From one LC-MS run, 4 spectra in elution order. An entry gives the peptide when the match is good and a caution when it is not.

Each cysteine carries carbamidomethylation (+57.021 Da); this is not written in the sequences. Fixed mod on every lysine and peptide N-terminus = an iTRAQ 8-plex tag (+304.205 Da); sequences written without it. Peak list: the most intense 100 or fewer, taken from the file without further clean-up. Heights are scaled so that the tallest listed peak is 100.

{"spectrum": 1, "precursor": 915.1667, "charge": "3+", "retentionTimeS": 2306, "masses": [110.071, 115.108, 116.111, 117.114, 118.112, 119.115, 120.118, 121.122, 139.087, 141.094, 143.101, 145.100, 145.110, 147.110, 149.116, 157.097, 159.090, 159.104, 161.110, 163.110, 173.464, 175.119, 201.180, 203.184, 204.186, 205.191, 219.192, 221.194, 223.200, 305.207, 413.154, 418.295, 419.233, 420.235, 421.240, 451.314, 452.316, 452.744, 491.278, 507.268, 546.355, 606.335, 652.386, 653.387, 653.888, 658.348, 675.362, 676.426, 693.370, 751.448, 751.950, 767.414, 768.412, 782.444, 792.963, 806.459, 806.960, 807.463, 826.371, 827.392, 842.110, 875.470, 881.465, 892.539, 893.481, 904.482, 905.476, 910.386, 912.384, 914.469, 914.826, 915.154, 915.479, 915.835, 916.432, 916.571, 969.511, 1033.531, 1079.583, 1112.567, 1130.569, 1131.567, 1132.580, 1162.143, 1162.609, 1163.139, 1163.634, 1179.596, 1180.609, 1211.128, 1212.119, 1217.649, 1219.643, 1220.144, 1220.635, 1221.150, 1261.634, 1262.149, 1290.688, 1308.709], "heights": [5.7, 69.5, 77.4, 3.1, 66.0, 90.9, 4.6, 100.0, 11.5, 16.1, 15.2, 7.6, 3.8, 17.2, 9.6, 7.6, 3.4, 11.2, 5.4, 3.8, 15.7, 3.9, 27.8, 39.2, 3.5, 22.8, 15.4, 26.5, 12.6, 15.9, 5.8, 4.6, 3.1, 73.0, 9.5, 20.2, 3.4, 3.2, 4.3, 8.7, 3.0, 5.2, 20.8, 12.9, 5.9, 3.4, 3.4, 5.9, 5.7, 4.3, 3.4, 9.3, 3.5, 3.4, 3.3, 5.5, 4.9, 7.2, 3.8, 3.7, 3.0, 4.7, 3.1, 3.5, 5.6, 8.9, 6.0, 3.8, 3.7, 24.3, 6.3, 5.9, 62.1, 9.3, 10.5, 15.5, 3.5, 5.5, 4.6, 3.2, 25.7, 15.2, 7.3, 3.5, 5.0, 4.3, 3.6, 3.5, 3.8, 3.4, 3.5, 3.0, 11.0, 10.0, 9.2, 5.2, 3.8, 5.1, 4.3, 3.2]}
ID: N[+0.9840]SVSLSWTKPEHDGGSK picked at isotope +1 - 85%
Fragment assignments: reporter at 121.122, reporter at 119.115, reporter at 116.111, b1+ at 420.235, reporter at 115.108, reporter at 118.112, y8+ at 1130.569, y4+ at 652.386, y1+ at 451.314, y8+ M+1 at 1131.567, y4+ M+1 at 653.387, b1+ M+1 at 421.240, y5+ at 767.414, y6+ at 904.482, b2+ at 507.268, int. SWTK at 807.463, precursor+++ at 914.826, precursor+++ M+1 at 915.154, imm. H at 110.071, b4+ at 693.370, b6+ at 893.481, y7+ at 1033.531, b5+ at 806.459, b3+ at 606.335, b8-H2O+ at 1162.609, b6-H2O+ at 875.470, b7+ at 1079.583, reporter at 120.118, b8+ at 1180.609, y5+ M+1 at 768.412, y16++ at 1162.143, b4-H2O+ at 675.362, imm. W at 159.090, y1+ M+1 at 452.316, y8-H2O+ at 1112.567, y6++ at 452.744, reporter at 117.114

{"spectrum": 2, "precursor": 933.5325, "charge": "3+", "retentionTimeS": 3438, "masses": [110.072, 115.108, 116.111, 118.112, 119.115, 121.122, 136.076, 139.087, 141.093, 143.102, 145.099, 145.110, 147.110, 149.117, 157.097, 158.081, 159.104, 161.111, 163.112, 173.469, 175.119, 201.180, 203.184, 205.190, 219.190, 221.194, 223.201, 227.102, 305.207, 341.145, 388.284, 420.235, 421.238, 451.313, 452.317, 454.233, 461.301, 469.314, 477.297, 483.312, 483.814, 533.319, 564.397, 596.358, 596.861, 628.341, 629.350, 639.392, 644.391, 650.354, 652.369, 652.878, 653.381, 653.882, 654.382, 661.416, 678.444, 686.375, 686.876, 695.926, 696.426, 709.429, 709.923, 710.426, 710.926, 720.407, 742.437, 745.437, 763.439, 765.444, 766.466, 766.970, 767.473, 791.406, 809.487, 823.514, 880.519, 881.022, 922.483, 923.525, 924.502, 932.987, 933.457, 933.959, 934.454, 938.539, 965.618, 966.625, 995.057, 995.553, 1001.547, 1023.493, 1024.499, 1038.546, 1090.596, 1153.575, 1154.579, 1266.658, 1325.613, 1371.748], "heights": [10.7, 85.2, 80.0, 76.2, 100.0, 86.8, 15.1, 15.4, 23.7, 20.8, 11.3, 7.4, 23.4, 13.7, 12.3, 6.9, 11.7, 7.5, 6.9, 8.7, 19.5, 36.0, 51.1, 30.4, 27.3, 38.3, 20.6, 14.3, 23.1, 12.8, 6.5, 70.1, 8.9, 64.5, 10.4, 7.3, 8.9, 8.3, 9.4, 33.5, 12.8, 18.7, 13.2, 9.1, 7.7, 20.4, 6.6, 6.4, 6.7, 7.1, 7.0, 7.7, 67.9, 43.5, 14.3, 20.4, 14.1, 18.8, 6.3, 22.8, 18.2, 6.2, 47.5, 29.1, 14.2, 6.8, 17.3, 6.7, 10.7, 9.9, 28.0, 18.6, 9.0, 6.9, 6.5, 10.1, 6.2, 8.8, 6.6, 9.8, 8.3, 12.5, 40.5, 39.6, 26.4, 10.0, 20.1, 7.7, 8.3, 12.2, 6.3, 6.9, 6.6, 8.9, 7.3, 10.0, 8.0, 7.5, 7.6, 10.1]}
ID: DLKPENILLDDNMNIK picked at isotope +1 - 99%
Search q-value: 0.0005
Fragment assignments: reporter at 119.115, reporter at 121.122, reporter at 115.108, reporter at 116.111, reporter at 118.112, b1+ at 420.235, b6++ at 653.381, y1+ at 451.313, b7++ at 709.923, b6++ M+1 at 653.882, b3++ at 483.312, b7++ M+1 at 710.426, b8++ at 766.466, y3-NH3+ at 661.416, b3+ at 965.618, b2+ at 533.319, b8++ M+1 at 766.970, b6++ M+2 at 654.382, b7++ M+2 at 710.926, y3+ at 678.444, y2+ at 564.397, int. PEN at 341.145, b3++ M+1 at 483.814, b12++ M+1 at 995.553, y1+ M+1 at 452.317, y7+ at 1153.575, y5+ at 923.525, b5++ at 596.358, b8++ M+2 at 767.473, y6+ at 1038.546, b1+ M+1 at 421.238, b10++ M+1 at 881.022, b12++ at 995.057, y7+ M+1 at 1154.579, b3+ M+1 at 966.625, b5++ M+1 at 596.861, y8+ at 1266.658, y4+ at 809.487, b10++ at 880.519

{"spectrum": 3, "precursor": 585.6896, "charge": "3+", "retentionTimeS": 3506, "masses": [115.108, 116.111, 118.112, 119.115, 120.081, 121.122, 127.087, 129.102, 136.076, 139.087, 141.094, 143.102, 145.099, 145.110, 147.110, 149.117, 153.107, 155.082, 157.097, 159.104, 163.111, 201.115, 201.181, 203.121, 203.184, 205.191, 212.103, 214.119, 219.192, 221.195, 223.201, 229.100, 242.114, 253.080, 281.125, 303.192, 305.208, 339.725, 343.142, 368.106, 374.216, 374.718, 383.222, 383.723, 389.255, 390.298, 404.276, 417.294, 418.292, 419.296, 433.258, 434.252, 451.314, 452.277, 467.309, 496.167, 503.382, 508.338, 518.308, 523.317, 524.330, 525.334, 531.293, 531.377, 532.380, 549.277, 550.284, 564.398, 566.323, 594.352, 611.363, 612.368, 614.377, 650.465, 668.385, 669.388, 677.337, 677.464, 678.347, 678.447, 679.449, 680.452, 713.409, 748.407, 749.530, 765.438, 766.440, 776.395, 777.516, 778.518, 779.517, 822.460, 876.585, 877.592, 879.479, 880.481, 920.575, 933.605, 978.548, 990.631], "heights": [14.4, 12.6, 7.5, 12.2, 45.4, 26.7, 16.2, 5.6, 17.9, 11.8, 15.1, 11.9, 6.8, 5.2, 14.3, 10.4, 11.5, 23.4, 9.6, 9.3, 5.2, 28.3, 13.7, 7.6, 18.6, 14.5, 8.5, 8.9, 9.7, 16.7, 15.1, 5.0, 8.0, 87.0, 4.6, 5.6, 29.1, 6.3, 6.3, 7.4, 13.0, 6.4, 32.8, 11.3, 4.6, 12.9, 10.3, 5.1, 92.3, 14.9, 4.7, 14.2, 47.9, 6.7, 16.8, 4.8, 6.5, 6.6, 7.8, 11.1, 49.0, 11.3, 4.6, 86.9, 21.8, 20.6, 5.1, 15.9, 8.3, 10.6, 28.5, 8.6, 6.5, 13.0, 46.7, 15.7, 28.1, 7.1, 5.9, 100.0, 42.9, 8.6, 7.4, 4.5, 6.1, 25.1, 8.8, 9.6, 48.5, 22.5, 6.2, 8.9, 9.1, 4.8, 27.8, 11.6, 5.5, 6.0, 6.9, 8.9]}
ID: not identified

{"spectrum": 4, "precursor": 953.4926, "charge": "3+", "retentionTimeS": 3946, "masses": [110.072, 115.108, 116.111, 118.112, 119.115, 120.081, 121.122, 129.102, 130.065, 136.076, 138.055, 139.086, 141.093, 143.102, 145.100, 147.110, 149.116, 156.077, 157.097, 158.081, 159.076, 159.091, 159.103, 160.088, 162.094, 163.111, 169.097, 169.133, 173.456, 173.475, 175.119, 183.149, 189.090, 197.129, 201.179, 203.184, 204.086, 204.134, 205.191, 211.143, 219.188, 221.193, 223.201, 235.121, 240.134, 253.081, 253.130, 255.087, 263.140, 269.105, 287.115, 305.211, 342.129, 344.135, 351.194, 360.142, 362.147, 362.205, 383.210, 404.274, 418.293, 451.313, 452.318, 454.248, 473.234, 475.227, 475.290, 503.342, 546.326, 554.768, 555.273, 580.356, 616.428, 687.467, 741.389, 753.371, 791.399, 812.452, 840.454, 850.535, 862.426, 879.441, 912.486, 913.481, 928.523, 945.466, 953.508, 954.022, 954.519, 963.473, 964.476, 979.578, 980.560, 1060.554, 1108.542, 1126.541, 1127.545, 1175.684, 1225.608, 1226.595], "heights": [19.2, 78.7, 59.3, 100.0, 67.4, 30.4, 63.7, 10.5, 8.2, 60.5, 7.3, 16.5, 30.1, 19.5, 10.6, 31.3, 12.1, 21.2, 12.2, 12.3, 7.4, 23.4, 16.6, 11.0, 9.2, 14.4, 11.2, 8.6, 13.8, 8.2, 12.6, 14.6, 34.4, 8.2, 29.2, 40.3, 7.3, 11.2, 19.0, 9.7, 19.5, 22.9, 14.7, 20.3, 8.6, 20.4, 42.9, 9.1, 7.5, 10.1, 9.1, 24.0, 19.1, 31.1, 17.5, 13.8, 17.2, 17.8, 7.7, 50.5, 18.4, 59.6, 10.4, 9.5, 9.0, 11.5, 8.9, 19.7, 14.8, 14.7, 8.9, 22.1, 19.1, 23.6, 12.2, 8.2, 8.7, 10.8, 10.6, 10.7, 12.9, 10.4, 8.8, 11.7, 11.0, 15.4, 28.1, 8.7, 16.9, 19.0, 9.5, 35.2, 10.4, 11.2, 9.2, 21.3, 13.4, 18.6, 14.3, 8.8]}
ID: WGDAGATYVVESTGVFTTMEK picked at isotope +1 - 99%
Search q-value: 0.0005
Fragment assignments: reporter at 118.112, reporter at 115.108, reporter at 119.115, reporter at 121.122, imm. Y at 136.076, y1+ at 451.313, reporter at 116.111, intact tag at 305.211, imm. W at 159.091, y2+ at 580.356, b8+ at 1126.541, b7+ at 963.473, int. YVV at 362.205, b7-H2O+ at 945.466, b9+ at 1225.608, b8+ M+1 at 1127.545, b6+ at 862.426, y5+ at 913.481, y6+ at 1060.554, y4+ at 812.452, y1+ M+1 at 452.318, b7+ M+1 at 964.476, b8-H2O+ at 1108.542, b5+ at 791.399

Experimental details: Organism(s): Sus scrofa domesticus. The sample: run type: fraction series; strain: Duroc x Landrace x Large White crossbred; material: longissimus dorsi skeletal muscle; multiplexed diets: control (1.31% lysine), lysine deficiency (0.83% lysine), lysine rescue, pooled reference; fraction: 12. Proteins were proteolysed with trypsin. The fragmentation method was HCD, and the measurements were made on Orbitrap Fusion.